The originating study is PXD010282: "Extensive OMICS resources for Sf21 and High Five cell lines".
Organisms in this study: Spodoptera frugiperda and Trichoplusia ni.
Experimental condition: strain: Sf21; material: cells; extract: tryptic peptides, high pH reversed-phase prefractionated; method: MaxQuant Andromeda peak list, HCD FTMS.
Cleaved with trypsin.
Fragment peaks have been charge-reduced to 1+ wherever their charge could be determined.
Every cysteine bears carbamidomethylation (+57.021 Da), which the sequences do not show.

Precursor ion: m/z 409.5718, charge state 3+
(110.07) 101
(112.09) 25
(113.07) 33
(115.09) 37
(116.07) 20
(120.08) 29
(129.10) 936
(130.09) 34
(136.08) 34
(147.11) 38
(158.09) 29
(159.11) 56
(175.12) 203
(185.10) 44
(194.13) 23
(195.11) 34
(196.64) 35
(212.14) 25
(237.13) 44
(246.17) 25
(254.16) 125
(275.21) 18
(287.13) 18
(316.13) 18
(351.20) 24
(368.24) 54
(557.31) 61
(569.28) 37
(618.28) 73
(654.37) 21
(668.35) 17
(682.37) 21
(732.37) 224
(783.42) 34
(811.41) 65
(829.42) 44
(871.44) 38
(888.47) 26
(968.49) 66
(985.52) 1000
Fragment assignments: {"y1": 175.12, "y5": 732.37, "y6": 888.47, "y7": 985.52, "y8(2+)": 557.31, "y1-NH3": 158.09, "y2-NH3": 287.13, "y4-NH3": 618.28, "y6-NH3": 871.44, "y7-NH3": 968.49, "internal-PR": 254.16, "internal-PW(+31.99)": 316.13, "internal-PRPW(+31.99)": 569.28, "internal-PRPW(+31.99)L": 682.37, "internal-PRPW(+31.99)LE": 811.41, "Imm-R-NH3": 112.09}
Suggested sequence: LKPRPW(+31.99)LER
Assignment confidence: probable
PTMs: dioxidation on W6
Elemental formula: C56H91N17O14
Mass error: +0.4 ppm
Neutral mass: 1225.694 Da